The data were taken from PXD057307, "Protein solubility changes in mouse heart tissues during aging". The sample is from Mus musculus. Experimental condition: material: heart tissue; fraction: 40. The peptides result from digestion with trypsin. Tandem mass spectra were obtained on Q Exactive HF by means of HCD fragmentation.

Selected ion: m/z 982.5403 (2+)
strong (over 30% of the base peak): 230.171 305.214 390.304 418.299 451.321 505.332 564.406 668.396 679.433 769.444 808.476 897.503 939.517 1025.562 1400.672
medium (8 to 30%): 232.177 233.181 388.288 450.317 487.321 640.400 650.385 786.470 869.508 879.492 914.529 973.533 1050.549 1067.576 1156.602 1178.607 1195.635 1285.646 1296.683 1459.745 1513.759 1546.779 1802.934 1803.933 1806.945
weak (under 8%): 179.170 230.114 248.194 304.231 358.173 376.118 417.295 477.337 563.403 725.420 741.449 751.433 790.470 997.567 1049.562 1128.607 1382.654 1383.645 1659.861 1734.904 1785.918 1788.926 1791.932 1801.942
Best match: [TMTpro]-LSYTQQMEDLK[TMTpro]
Posterior probability: 0.99
Formula: C74[13C]14H144N16[15N]4O27S | Monoisotopic mass: 1963.0582 Da | Error: +4.0 ppm | Backbone bonds with an ion: 10 of 10 | Taxon: Mus musculus
Identified fragments: 230.11 (internal-TQ) | 305.21 (whole tag) | 358.17 (internal-TQQ) | 376.12 (internal-MED) | 390.30 (a1) | 418.30 (b1) | 451.32 (y1) | 477.34 (a2) | 487.32 (b2-H2O) | 505.33 (b2) | 564.41 (y2) | 640.40 (a3) | 650.39 (b3-H2O) | 668.40 (b3) | 679.43 (y3) | 741.45 (a4) | 751.43 (b4-H2O) | 769.44 (b4) | 790.47 (y4-H2O) | 808.48 (y4) | 869.51 (a5) | 879.49 (b5-H2O) | 897.50 (b5) | 939.52 (y5) | 973.53 (precursor-H2O++) | 997.57 (a6) | 1025.56 (b6) | 1049.56 (y6-H2O) | 1050.55 (y6-NH3) | 1067.58 (y6) | 1128.61 (a7) | 1156.60 (b7) | 1178.61 (y7-NH3) | 1195.64 (y7) | 1285.65 (b8) | 1296.68 (y8) | 1382.65 (b9-H2O) | 1383.65 (b9-NH3) | 1400.67 (b9) | 1459.75 (y9) | 1513.76 (b10) | 1546.78 (y10)